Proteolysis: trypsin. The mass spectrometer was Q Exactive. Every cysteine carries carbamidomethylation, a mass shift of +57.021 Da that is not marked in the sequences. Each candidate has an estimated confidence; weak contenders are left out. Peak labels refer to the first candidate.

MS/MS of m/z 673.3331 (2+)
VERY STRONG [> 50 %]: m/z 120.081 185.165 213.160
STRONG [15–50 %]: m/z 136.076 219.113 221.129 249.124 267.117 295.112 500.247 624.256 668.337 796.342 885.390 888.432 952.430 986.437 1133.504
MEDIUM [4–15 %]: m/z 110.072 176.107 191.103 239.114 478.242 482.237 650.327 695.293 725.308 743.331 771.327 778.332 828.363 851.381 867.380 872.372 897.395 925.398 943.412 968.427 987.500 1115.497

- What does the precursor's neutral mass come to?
  Neutral mass = 2 × (m/z − 1.00728) = 1344.652 Da.

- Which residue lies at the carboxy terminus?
  It is alanine (A).

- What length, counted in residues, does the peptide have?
  It contains 13 residues.

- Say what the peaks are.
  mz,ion
191.103,y2
500.247,y5
668.337,y7
828.363,y8
885.390,y9
986.437,y10
1133.504,y11
213.160,b2
482.237,y5-H2O
650.327,y7-H2O
867.380,y9-H2O
968.427,y10-H2O
1115.497,y11-H2O
185.165,a2
221.129,internal FT-CO
239.114,internal HT
249.124,internal FT
478.242,internal PAHTA
110.072,imm. H
120.081,imm. F

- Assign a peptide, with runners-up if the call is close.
    LVFTGCPAHTATA	99%